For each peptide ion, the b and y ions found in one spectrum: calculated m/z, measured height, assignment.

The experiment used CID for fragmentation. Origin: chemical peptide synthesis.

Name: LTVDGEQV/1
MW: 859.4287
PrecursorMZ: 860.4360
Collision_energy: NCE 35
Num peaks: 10
246.145 2 y2
314.207 1 b3
375.187 3 y3
429.234 8 b4
432.209 9 y4
486.256 4 b5
547.236 12 y5
615.298 68 b6
646.304 1 y6
743.357 100 b7

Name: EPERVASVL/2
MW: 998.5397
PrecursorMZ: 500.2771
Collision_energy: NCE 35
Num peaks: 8
231.170 62 y2
318.202 62 y3
389.239 31 y4
434.730 100 b8 2+
435.756 31 y8 2+
644.409 8 y6
682.352 15 b6
868.452 8 b8

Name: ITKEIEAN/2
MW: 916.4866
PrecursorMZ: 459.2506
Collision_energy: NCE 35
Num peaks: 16
133.061 12 y1
204.098 19 y2
215.139 34 b2
293.184 3 b5 2+
333.140 25 y3
343.234 3 b3
393.224 38 b7 2+
402.709 12 y7 2+
446.225 6 y4
472.277 9 b4
575.267 6 y5
585.361 66 b5
703.362 100 y6
714.403 44 b6
785.440 59 b7
804.410 41 y7

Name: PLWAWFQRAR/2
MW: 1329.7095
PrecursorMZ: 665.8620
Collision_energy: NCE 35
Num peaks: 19
211.144 15 b2
246.156 8 y2
397.223 38 b3
402.257 8 y3
432.235 8 y6 2+
468.261 85 b4
543.288 23 b8 2+
560.794 100 y8 2+
578.806 15 b9 2+
617.336 62 y9 2+
654.340 31 b5
677.384 23 y5
801.408 15 b6
863.464 31 y6
929.467 8 b7
934.501 23 y7
1085.568 23 b8
1120.580 15 y8
1156.605 62 b9

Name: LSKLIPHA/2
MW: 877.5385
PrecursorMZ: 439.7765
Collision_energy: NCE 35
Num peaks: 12
201.123 9 b2
227.114 30 y2
324.167 91 y3
329.218 12 b3
339.719 75 y6 2+
383.235 41 y7 2+
395.253 100 b7 2+
550.335 40 y5
555.386 52 b5
652.439 6 b6
678.430 16 y6
765.462 6 y7

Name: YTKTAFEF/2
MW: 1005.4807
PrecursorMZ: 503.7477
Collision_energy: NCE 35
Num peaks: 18
166.086 27 y1
247.634 1 b4 2+
265.118 22 b2
283.153 3 b5 2+
295.129 6 y2
356.687 3 b6 2+
371.692 8 y6 2+
393.213 5 b3
421.208 32 b7 2+
422.216 1 y7 2+
442.197 11 y3
494.261 61 b4
565.298 15 b5
614.282 7 y5
712.366 35 b6
742.377 66 y6
841.409 100 b7
843.425 12 y7

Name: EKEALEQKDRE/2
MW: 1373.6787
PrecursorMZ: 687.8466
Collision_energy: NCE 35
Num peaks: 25
258.145 19 b2
304.162 34 y2
350.679 12 b6 2+
387.187 21 b3
419.188 19 y3
458.225 3 b4
459.238 2 y7 2+
478.756 4 b8 2+
494.757 7 y8 2+
536.269 2 b9 2+
547.283 24 y4
559.278 47 y9 2+
571.309 15 b5
614.320 71 b10 2+
623.325 18 y10 2+
675.342 52 y5
700.351 2 b6
804.385 55 y6
828.410 7 b7
917.469 32 y7
956.505 10 b8
988.506 100 y8
1071.532 10 b9
1117.548 38 y9
1227.633 2 b10

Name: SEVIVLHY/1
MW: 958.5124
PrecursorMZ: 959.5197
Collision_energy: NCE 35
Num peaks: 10
316.150 7 b3
319.140 32 y2
429.234 13 b4
432.224 31 y3
528.303 32 b5
531.293 17 y4
641.387 29 b6
644.377 8 y5
743.445 12 y6
778.446 100 b7

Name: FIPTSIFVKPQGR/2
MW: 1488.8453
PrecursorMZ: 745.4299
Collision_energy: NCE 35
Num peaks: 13
416.245 1 y7 2+
457.252 9 y4
516.303 2 y9 2+
546.292 1 b5
585.347 8 y5
615.354 100 y11 2+
659.376 2 b6
684.415 4 y6
831.484 9 y7
905.513 11 b8
944.568 2 y8
1031.600 2 y9
1229.700 7 y11

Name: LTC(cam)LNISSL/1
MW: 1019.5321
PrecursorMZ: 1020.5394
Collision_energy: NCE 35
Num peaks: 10
375.170 6 b3
488.254 5 b4
533.293 6 y5
602.297 26 b5
646.377 4 y6
715.381 100 b6
802.413 40 b7
806.408 14 y7
889.445 34 b8
907.455 5 y8